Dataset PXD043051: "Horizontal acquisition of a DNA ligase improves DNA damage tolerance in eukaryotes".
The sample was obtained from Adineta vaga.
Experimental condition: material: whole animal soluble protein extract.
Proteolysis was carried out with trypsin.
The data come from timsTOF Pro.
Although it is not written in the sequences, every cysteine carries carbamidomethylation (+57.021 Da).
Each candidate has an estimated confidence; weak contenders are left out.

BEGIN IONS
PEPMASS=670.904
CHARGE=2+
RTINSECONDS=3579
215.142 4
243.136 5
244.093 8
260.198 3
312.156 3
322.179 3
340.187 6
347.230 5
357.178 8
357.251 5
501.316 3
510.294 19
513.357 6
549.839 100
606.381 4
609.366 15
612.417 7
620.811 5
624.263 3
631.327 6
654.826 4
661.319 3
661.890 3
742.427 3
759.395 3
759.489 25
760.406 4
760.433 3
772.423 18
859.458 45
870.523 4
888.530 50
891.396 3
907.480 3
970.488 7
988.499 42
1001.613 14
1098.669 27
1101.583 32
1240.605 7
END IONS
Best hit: unidentified